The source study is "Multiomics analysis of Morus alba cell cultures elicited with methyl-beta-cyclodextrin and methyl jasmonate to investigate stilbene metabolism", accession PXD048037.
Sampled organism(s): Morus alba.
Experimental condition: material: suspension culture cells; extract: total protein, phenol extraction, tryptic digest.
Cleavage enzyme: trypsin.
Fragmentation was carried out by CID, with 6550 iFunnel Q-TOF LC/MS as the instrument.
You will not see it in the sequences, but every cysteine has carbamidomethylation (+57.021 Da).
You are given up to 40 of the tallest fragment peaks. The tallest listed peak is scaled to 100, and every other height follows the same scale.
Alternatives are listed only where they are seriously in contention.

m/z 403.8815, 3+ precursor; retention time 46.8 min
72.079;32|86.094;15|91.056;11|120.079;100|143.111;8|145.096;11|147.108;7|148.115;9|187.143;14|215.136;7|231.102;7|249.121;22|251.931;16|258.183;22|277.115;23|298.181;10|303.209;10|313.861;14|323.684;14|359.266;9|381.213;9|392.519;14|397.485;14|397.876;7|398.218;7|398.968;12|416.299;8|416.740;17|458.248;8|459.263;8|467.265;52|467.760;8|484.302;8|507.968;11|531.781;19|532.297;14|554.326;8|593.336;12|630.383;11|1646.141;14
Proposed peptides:
1. FETAMDVLRK (99%)
Elemental formula: C53H88N14O16S; Mass error: +0.3 ppm; Explained intensity: 57%; Bonds covered: 8 of 9; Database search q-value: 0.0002; Precursor neutral mass: 1208.623 Da
Interpreted peaks: immonium V at 72.079; immonium L/I at 86.094; immonium F at 120.079; a2 at 249.121; y4++ at 258.183; b2 at 277.115; y2 at 303.209; y6++ at 381.213; parent-H2O+++ at 397.876; y3 at 416.299; y7++ at 416.740; y8-H2O++ at 458.248; y8++ at 467.265; y9++ at 531.781; y5 at 630.383